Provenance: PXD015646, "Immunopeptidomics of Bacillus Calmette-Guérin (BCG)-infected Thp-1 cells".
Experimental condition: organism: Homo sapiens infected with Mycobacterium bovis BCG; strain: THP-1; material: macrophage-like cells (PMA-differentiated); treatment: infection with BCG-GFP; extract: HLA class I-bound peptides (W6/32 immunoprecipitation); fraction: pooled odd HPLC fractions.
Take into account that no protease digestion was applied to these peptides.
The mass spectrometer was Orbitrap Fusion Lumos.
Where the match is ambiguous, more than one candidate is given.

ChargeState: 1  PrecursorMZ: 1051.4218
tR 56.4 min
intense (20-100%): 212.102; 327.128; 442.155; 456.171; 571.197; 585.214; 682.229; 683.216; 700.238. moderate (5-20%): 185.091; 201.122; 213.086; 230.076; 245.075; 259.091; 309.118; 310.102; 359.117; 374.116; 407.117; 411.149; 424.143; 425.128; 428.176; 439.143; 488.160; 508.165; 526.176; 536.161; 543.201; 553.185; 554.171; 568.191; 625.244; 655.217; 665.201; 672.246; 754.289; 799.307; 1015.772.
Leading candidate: DPNDEEVAY, probability 0.99
Modified residues: none
Chemical formula: C44H62N10O20
Calculated monoisotopic mass: 1050.4142 Da
Error: +0.3 ppm
Bonds covered: 6 of 8
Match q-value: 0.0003
Protein: Ribosome production factor 1 (RPF1, Q9H9Y2)
Location: 117-125
Measured neutral mass: 1050.415 Da
Residues whose order the peaks leave open: D1-P2, A8-Y9
Interpreted peaks: {"213.086": "b2", "327.128": "b3", "442.155": "b4", "571.197": "b5", "700.238": "b6", "799.307": "b7", "424.143": "b4-H2O", "425.128": "b4-NH3", "553.185": "b5-H2O", "554.171": "b5-NH3", "682.229": "b6-H2O", "683.216": "b6-NH3", "185.091": "a2", "543.201": "a5", "672.246": "a6", "212.102": "int(PN)", "230.076": "int(ND)", "245.075": "int(DE)", "259.091": "int(EE)", "359.117": "int(NDE)", "374.116": "int(DEE)", "456.171": "int(PNDE)", "488.160": "int(NDEE)", "585.214": "int(PNDEE)"}